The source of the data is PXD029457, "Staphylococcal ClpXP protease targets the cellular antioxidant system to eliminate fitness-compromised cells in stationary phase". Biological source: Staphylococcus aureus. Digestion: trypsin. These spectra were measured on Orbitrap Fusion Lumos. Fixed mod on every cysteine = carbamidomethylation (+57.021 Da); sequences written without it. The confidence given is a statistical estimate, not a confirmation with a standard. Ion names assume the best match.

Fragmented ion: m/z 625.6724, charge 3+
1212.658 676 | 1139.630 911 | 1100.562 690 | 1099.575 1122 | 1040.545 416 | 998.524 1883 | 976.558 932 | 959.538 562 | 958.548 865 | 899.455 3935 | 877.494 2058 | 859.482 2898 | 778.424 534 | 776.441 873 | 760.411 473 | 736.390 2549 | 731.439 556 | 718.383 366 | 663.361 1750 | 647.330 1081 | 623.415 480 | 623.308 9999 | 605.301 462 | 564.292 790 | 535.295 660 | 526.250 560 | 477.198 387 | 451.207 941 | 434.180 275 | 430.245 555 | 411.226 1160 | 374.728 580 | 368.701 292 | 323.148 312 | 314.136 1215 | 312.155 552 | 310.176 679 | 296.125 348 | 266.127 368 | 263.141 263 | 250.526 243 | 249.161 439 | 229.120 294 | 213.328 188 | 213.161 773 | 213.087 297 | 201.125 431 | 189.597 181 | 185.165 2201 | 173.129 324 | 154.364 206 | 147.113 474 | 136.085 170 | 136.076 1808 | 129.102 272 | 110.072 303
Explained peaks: 623.308 = y5; 899.455 = y7; 859.482 = b8-H2O; 736.390 = y6; 185.165 = a2; 877.494 = b8; 998.524 = y8; 136.076 = imm(Y); 663.361 = b6; 314.136 = internal PDT; 411.226 = y3; 1099.575 = y9; 451.207 = internal ANHQ; 976.558 = b9; 1139.630 = b10; 776.441 = b7; 958.548 = b9-H2O; 213.161 = b2; 310.176 = y2; 1212.658 = y10; 535.295 = b5; 959.538 = b9-NH3; 526.250 = y4; 430.245 = b8-H2O(2+); 312.155 = y5(2+); 147.113 = y1; 605.301 = y5-H2O; 201.125 = internal TV; 477.198 = internal PDTY; 266.127 = internal HQ; 718.383 = y6-H2O; 296.125 = internal PDT-H2O; 173.129 = internal TV-CO; 323.148 = internal ANH; 110.072 = imm(H); 213.087 = internal PD; 368.701 = y6(2+); 129.102 = y1-H2O; 263.141 = internal VY
Match: VLANHQITVYLPDTYK
Estimated probability: 99%
Molecular formula: C87H135N21O25 | Share of listed intensity explained: 86% | Backbone bonds with an ion: 12 of 15 | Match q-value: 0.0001 | Observed mass: 1873.995 Da | Termini: one end was not made by the enzyme | Residues the ladder does not order: V1-L2, A3-H5